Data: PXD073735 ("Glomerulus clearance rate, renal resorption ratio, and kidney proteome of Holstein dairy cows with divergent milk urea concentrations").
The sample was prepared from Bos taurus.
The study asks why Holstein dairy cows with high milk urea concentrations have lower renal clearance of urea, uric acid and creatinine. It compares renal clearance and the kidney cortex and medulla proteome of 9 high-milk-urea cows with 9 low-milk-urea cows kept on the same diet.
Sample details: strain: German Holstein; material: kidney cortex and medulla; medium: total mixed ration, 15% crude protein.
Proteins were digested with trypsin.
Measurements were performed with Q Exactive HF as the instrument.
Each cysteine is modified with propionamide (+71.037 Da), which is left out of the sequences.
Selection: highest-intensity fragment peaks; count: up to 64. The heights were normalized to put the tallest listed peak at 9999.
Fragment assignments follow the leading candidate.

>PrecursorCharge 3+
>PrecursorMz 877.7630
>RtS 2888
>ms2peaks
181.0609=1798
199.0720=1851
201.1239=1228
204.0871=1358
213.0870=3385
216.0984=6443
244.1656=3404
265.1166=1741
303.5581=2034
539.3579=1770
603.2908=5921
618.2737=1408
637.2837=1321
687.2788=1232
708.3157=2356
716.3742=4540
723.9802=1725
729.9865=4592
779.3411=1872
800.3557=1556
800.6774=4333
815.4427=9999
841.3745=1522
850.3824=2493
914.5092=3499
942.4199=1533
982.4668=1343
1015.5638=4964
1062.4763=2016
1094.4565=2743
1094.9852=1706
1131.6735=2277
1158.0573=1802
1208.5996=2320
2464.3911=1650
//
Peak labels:
* 244.1656 = y2+
* 603.2908 = y5+
* 716.3742 = y6+
* 815.4427 = y7+
* 914.5092 = y8+
* 1015.5638 = y9+
* 1158.0573 = y21++
* 1208.5996 = y22++
* 216.0984 = b2+
* 199.0720 = b2-NH3+
* 800.3557 = b15-NH3++
* 850.3824 = b16-H2O++
* 201.1239 = int(TV)
Interpretation: SQTGLELHEGYGQSETVVICANPK [90%]
Modifications: only the fixed ones | Formula: C112H179N31O40S | Precursor error: +1.0 ppm | Protein: medium-chain acyl-CoA ligase (ACSM5, E1BHV3) | Protein's organism: Bos taurus | Residues the ladder does not order: S1-Q2, G4-E15, C20-N22, P23-K24